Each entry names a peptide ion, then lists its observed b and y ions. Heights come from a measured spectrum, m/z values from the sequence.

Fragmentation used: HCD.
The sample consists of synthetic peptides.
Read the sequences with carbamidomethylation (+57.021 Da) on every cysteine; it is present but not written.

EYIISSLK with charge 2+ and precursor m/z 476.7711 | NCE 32
147.113/22 "y1"
260.197/13 "y2"
293.113/16 "b2"
330.718/3 "y6²⁺"
347.229/19 "y3"
406.197/2 "b3"
434.261/100 "y4"
547.345/98 "y5"
660.429/52 "y6"
823.492/4 "y7"

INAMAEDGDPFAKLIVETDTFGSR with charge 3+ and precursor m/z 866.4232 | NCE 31
175.119/8 "y1"
228.134/77 "b2"
262.151/3 "y2"
299.171/88 "b3"
319.172/6 "y3"
430.212/4 "b4"
466.241/6 "y4"
501.249/5 "b5"
567.289/40 "y5"
630.292/3 "b6"
682.315/11 "y6"
683.372/7 "y12²⁺"
718.891/5 "y13²⁺"
745.319/3 "b7"
783.363/31 "y7"
840.951/69 "y15²⁺"
912.406/51 "y8"
917.367/2 "b9"
926.976/19 "y17²⁺"
984.489/14 "y18²⁺"
1011.474/100 "y9"
1049.010/18 "y19²⁺"
1084.529/38 "y20²⁺"
1124.558/67 "y10"
1150.049/20 "y21²⁺"
1185.568/22 "y22²⁺"
1232.525/4 "b12"
1237.642/55 "y11"
1242.589/8 "y23²⁺"
1360.620/4 "b13"
1365.737/25 "y12"
1436.774/10 "y13"
1473.704/3 "b14"
1583.843/4 "y14"
1680.896/13 "y15"

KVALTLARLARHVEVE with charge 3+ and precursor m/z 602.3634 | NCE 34
148.060/6 "y1"
228.171/3 "b2"
247.129/1 "y2"
612.299/2 "y5"
646.875/2 "y11²⁺"
697.399/11 "y12²⁺"
753.941/13 "y13²⁺"
779.981/2 "b14²⁺"
789.460/100 "y14²⁺"
838.994/57 "y15²⁺"
952.521/1 "y8"

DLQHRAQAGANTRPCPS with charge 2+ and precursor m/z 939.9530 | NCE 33
203.103/7 "y2"
229.118/1 "b2"
363.133/2 "y3"
460.186/9 "y4"
494.236/3 "b4"
581.789/2 "b11²⁺"
616.287/2 "y5"
650.337/6 "b5"
693.339/4 "y13²⁺"
710.364/25 "b13²⁺"
717.335/3 "y6"
721.374/2 "b6"
761.868/7 "y14²⁺"
825.898/4 "y15²⁺"
831.378/2 "y7"
838.905/4 "b15²⁺"
849.433/3 "b7"
882.440/100 "y16²⁺"
887.432/3 "b16²⁺"
902.415/2 "y8"
920.470/3 "b8"
959.436/6 "y9"
977.491/1 "b9"
1030.474/6 "y10"
1048.528/2 "b10"
1158.532/4 "y11"
1162.571/3 "b11"
1229.569/10 "y12"

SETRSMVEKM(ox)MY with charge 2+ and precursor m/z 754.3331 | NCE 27
217.082/12 "b2"
313.122/7 "y2"
460.157/17 "y3"
524.758/7 "b9²⁺"
588.252/13 "y4"
598.276/37 "b10²⁺"
646.296/20 "y10²⁺"
663.796/38 "b11²⁺"
692.303/8 "b6"
717.295/8 "y5"
791.372/29 "b7"
920.414/37 "b8"
1048.509/100 "b9"
1195.545/9 "b10"

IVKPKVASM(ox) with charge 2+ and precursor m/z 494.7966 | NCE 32
166.053/28 "y1"
213.160/13 "b2"
253.085/11 "y2"
324.122/5 "y3"
324.673/2 "y6²⁺"
388.720/24 "y7²⁺"
423.191/5 "y4"
438.255/3 "y8²⁺"
551.286/5 "y5"
648.339/100 "y6"
736.508/3 "b7"
776.433/44 "y7"
823.540/2 "b8"
875.502/9 "y8"

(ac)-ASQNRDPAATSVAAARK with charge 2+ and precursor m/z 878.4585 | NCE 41
147.113/14 "y1"
201.087/40 "b2"
303.214/11 "y2"
329.146/12 "b3"
441.707/11 "b8²⁺"
445.288/6 "y4"
477.225/17 "b9²⁺"
516.325/9 "y5"
527.749/8 "b10²⁺"
599.290/24 "b5"
615.394/7 "y6"
702.426/11 "y7"
714.317/100 "b6"
803.473/14 "y8"
805.406/13 "b16²⁺"
874.510/15 "y9"
882.406/27 "b8"
953.444/20 "b9"
1042.600/91 "y11"
1054.491/10 "b10"
1141.523/20 "b11"
1157.627/8 "y12"

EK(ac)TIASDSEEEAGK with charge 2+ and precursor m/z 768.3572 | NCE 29
147.113/2 "y1"
204.134/6 "y2"
275.171/12 "y3"
300.155/35 "b2"
401.203/27 "b3"
404.214/5 "y4"
533.257/6 "y5"
703.836/4 "y13²⁺"
749.331/17 "y7"
864.358/13 "y8"
951.390/59 "y9"
1022.427/100 "y10"
1135.511/42 "y11"
1236.559/64 "y12"

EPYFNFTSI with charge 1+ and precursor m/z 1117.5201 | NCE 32
219.134/50 "y2"
227.103/43 "b2"
320.182/46 "y3"
390.166/100 "b3"
537.234/96 "b4"
651.277/82 "b5"
798.346/50 "b6"
899.393/14 "b7"

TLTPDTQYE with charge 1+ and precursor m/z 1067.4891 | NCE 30
148.060/10 "y1"
215.139/21 "b2"
311.124/14 "y2"
316.187/14 "b3"
439.182/8 "y3"
540.230/11 "y4"
629.314/7 "b6"
752.310/100 "y6"
757.373/8 "b7"
853.357/23 "y7"

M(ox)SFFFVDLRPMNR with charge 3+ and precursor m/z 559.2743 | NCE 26
235.075/25 "b2"
337.182/2 "y5²⁺"
382.143/16 "b3"
393.724/78 "y6²⁺"
451.237/9 "y7²⁺"
500.771/23 "y8²⁺"
517.255/3 "y4"
529.212/2 "b4"
574.306/62 "y9²⁺"
647.840/100 "y10²⁺"
676.280/2 "b5"
721.374/78 "y11²⁺"
764.890/45 "y12²⁺"
775.348/1 "b6"
890.375/3 "b7"